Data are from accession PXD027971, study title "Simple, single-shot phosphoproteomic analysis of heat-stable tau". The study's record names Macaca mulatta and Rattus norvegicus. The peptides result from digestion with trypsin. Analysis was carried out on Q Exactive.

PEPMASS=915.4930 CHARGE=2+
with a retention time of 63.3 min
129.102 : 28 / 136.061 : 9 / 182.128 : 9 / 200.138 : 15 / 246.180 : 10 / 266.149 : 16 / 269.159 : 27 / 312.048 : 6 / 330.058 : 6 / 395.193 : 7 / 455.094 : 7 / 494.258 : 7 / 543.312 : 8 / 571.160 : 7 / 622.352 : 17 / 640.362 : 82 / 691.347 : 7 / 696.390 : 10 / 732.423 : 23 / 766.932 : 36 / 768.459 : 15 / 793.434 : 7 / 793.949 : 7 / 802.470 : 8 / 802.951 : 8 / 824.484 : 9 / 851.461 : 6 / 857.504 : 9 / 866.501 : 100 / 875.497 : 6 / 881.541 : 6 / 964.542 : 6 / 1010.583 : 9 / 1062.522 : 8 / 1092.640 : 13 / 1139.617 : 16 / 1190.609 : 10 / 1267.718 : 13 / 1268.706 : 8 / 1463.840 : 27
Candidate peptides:
1. AKS[+79.9663]PVKEEIKPPAEVK	very strong, 99%
Modifications: phosphorylation on S3; Molecular formula: C79H137N20O27P; Theoretical neutral mass: 1828.9700 Da; Error: +0.8 ppm; Share of listed intensity explained: 85%; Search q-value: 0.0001; Species: Rattus norvegicus; Neutral mass: 1828.971 Da; Order not fixed by the main ion series: A1-K2, P4-V5, P12-E14, V15-K16
Peaks accounted for: y1-H2O at 129.10; b2-H2O at 182.13; b2 at 200.14; y2 at 246.18; int PPA at 266.15; b3-H3PO4 at 269.16; int PPAE at 395.19; int PPAEV at 494.26; y5 at 543.31; y6-H2O at 622.35; y6 at 640.36; b6 at 691.35; int PVKEEI at 696.39; y13++ at 732.42; y14-H3PO4++ at 766.93; y7 at 768.46; b8-H3PO4 at 851.46; precursor-H3PO4++ at 866.50; y8 at 881.54; b9-H3PO4 at 964.54; y9 at 1010.58; b9 at 1062.52; b10-H3PO4 at 1092.64; y10 at 1139.62; b10 at 1190.61; y11 at 1267.72; y13 at 1463.84